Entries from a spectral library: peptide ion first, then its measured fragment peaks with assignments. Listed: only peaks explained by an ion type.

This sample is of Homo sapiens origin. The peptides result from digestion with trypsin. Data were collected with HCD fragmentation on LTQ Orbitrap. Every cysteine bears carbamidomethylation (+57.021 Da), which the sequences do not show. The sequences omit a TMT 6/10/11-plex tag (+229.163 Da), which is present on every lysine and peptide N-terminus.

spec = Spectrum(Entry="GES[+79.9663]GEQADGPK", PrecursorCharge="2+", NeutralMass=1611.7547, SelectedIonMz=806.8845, peaks=[(230.170, 18.4, "tag ion"), (376.275, 16.3, "y1"), (388.239, 2.6, "a2"), (416.233, 5.6, "b2"), (473.326, 3.4, "y2"), (485.255, 11.0, "b3-98"), (512.338, 2.2, "y3-18"), (530.349, 42.5, "y3"), (645.376, 2.8, "y4"), (671.318, 2.5, "b5-98"), (716.412, 2.5, "y5"), (757.895, 100.0, "precursor-98(2+)"), (797.873, 3.6, "precursor-18(2+)"), (827.450, 1.4, "y6-17"), (844.471, 1.4, "y6"), (870.413, 2.7, "b7-98"), (985.440, 24.7, "b8-98"), (1030.533, 2.7, "y8"), (1042.458, 3.0, "b9-98"), (1083.417, 4.9, "b8")])
Estimated probability: 0.99